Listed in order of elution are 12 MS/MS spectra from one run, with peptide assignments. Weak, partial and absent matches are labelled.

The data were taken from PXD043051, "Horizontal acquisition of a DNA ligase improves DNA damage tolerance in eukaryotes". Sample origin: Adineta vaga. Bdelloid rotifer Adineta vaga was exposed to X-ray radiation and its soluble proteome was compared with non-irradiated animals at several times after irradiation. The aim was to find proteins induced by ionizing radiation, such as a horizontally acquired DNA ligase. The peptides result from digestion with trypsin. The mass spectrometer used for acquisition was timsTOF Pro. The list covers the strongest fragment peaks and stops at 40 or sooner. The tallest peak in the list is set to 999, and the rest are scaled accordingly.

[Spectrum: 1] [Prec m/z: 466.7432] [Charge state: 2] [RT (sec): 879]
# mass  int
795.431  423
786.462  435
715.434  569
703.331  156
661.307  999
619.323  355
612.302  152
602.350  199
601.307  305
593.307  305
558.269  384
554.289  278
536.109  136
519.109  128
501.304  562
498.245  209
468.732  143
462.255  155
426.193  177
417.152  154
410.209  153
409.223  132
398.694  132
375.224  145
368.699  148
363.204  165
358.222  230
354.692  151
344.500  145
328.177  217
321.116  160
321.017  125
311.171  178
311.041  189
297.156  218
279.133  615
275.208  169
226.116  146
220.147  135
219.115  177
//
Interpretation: HGLYSIDK [0.30]
Peak labels: y3+ = 375.224, y4+ = 462.255, y7+ = 795.431, b5+ = 558.269

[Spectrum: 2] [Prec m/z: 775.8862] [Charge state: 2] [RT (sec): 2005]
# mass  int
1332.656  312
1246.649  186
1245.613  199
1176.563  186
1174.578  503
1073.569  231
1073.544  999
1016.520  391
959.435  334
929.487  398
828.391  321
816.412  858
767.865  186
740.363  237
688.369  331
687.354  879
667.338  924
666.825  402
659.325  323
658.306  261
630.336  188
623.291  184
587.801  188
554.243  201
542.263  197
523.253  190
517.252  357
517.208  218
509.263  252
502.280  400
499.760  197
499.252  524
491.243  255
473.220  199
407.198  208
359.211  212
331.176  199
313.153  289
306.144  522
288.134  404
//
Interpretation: no peptide assigned

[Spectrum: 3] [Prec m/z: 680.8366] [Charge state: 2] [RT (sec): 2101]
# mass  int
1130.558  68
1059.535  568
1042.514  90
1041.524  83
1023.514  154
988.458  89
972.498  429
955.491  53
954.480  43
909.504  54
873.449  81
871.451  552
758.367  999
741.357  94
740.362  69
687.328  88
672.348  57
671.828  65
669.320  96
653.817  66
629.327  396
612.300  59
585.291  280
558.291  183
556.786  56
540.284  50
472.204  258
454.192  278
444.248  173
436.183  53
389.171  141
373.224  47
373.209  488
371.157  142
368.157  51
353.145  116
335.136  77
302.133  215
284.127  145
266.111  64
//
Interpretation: [Acetyl]-STASAIETNAPEK [0.55]; or [Acetyl]-STAASIETNAPEK [0.15]
The peaks leave doubt about the order of one residue pair.
Peak labels (first sequence): y3+ = 373.209, y4+ = 444.248, y5+ = 558.291, y9+ = 972.498, y10+ = 1059.535, y11+ = 1130.558, b3+ = 302.133, b4+ = 389.171, b10+ = 988.458, y5-H2O+ = 540.284, y9-H2O+ = 954.480, y9-NH3+ = 955.491, y10-H2O+ = 1041.524, y10-NH3+ = 1042.514, y11-H2O++ = 556.786, b3-H2O+ = 284.127, b4-H2O+ = 371.157, p-H2O++ = 671.828

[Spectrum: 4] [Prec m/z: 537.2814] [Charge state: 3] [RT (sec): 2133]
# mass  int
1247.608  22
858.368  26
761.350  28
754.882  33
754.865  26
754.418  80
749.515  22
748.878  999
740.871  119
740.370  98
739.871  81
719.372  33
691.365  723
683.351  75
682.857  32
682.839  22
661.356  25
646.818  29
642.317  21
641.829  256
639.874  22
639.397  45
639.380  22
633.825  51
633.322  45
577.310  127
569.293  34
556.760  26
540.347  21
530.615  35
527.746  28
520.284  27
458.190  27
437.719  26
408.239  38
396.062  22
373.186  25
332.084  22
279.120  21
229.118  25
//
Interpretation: IDVENERDTLLHR [0.98]
Chemical formula: C67H112N22O24
Matched intensity: 82%
Bonds covered: 7 of 12
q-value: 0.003
Peak labels: y5+ = 639.397, y6+ = 754.418, y8++ = 520.284, y9++ = 577.310, y10++ = 641.829, y11++ = 691.365, y12++ = 748.878, b2+ = 229.118, y3-NH3+ = 408.239, y10-NH3++ = 633.322, y11-NH3++ = 682.857, y12-H2O++ = 739.871, y12-NH3++ = 740.370, b9-H2O++ = 527.746, internal RDT = 373.186, internal DVEN = 458.190, y10-NH3++ 13C = 633.825, y12-NH3++ 13C = 740.871

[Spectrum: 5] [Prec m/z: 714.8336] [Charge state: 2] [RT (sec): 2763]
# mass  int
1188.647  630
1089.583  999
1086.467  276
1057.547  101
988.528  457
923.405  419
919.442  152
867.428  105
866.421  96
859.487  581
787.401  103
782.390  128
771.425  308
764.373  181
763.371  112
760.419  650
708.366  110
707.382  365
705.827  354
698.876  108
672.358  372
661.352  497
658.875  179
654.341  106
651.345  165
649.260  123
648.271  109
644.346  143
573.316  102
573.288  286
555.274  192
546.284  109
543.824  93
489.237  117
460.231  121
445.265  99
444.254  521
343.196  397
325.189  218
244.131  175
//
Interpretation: QTIYC[Carbamidomethyl]GFDPTAR [0.90]
Chemical formula: C62H93N17O20S
Matched intensity: 26%
Bonds covered: 4 of 11
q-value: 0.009
Peak labels: y4+ = 444.254, y7+ = 763.371, y8+ = 923.405, y9+ = 1086.467, b3+ = 343.196, b3-H2O+ = 325.189, b4-NH3+ = 489.237, b5-H2O+ = 648.271, b5-NH3+ = 649.260, p-H2O++ = 705.827

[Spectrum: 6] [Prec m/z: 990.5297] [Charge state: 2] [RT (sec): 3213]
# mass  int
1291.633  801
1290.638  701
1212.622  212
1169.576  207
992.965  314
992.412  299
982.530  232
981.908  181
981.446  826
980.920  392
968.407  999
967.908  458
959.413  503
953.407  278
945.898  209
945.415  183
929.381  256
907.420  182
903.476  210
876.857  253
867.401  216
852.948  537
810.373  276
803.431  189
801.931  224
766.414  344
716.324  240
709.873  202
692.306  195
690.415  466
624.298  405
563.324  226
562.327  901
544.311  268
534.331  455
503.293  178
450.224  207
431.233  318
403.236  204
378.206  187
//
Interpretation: no confident match

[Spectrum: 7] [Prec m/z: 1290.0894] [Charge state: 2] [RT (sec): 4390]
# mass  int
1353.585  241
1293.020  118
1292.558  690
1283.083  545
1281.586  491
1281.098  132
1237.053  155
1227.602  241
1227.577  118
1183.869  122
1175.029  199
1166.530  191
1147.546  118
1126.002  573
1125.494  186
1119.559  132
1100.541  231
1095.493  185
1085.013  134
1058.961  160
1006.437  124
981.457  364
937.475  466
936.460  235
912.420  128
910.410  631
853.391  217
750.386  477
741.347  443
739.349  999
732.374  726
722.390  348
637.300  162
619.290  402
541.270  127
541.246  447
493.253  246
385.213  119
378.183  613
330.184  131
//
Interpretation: TVIYGSIWYQGEANSGNPTYAC[Carbamidomethyl]K [0.60]
Peak labels: y3+ = 378.183, y4+ = 541.246, y6+ = 739.349, y7+ = 853.391, y8+ = 910.410, p-H2O++ = 1281.098, p-NH3++ = 1281.586

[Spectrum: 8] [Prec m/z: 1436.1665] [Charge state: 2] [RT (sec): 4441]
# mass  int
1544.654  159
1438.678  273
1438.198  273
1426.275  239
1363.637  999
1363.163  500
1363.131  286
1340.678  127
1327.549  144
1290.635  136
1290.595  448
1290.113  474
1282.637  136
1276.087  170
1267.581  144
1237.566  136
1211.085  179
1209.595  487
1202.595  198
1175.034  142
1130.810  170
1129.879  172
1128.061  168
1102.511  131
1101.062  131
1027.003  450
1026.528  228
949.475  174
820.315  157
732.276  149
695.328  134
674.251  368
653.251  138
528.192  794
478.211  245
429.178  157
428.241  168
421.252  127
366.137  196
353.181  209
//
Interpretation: unassigned

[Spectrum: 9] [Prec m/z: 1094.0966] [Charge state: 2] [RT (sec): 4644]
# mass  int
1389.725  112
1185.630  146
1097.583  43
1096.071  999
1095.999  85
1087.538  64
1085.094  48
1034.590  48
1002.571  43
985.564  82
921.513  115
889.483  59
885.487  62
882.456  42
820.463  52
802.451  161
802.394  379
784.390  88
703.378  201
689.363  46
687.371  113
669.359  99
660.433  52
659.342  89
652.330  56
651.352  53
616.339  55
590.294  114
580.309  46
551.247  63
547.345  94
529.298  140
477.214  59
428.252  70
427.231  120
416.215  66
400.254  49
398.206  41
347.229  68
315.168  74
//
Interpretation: no reliable match

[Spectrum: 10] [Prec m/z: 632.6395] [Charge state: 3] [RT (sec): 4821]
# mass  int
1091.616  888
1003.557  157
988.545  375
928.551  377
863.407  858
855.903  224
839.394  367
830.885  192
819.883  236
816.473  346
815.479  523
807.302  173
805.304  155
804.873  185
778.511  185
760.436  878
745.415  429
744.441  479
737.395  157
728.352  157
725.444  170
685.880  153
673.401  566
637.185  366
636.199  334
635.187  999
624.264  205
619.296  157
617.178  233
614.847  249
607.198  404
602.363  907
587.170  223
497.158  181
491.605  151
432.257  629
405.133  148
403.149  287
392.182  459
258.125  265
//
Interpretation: unknown

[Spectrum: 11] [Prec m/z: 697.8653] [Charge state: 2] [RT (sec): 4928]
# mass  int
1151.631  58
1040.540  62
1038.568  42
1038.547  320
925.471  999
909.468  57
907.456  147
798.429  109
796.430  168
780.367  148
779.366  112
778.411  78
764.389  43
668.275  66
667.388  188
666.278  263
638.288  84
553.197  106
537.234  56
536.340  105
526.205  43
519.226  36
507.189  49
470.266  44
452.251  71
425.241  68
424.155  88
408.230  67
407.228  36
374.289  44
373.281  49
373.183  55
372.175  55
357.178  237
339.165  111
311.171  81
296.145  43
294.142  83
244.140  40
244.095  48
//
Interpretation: ENLIEEMYLLK [0.99]
Chemical formula: C63H103N13O20S
Matched intensity: 63%
Bonds covered: 7 of 10
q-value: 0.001
Peak labels: y3+ = 373.281, y4+ = 536.340, y5+ = 667.388, y6+ = 796.430, y7+ = 925.471, y8+ = 1038.547, y9+ = 1151.631, b2+ = 244.095, b3+ = 357.178, b4+ = 470.266, y6-H2O+ = 778.411, y7-H2O+ = 907.456, b3-H2O+ = 339.165, b4-H2O+ = 452.251, internal IEE = 372.175, internal EMY = 424.155, internal EEMY = 553.197

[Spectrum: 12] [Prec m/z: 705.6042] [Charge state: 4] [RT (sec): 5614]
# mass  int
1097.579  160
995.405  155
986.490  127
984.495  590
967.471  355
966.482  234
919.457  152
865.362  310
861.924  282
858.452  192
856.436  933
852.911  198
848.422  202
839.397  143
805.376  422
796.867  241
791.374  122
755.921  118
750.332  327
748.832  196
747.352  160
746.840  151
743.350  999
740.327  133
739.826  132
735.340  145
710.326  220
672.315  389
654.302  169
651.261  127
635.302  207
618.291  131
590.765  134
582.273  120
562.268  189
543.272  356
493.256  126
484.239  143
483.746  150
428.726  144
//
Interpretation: no confident match